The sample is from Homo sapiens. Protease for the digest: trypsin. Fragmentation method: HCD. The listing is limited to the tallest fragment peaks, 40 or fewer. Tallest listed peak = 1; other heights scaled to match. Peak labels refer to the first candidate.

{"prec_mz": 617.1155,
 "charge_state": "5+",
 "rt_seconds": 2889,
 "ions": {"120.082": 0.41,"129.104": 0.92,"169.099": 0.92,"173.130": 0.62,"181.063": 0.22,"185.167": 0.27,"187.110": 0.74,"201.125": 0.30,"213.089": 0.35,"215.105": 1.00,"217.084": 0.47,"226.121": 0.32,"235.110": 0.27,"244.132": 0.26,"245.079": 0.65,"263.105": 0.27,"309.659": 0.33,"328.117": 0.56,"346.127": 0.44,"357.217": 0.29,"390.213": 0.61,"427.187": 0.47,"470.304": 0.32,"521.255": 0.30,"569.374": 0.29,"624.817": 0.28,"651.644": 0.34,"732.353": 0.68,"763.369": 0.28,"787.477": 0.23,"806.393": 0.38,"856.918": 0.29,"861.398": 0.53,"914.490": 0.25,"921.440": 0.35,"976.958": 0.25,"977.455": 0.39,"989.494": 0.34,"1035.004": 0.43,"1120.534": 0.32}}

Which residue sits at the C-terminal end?
That is arginine (R).

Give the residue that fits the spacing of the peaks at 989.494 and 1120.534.
Here the gap is 131.040, a match for methionine (M) with its residue mass of 131.040.

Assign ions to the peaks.
390.213: y3, 521.255: y4, 309.659: y5 2+, 732.353: y6, 861.398: y7, 989.494: y8, 1120.534: y9, 624.817: y10 2+, 806.393: y13 2+, 856.918: y14 2+, 921.440: y15 2+, 1035.004: y17 2+, 215.105: b2, 976.958: y16-NH3 2+, 427.187: b4-H2O, 187.110: a2, 173.130: int TV-CO, 201.125: int TV, 217.084: int DE-CO, 235.110: int SF, 244.132: int DK, 245.079: int DE, 328.117: int DET-H2O, 346.127: int DET, 357.217: int LDK, 470.304: int LDKI, 120.082: imm. F, 977.455: y16-NH3 2+ M+1

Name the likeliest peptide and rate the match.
{"VDETVLDKIVQETSFEKMKENPMTNR": "99%"}

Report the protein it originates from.
Sulfotransferase 1C2 (SULT1C2, O00338), residues 216 to 241.

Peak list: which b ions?
b2.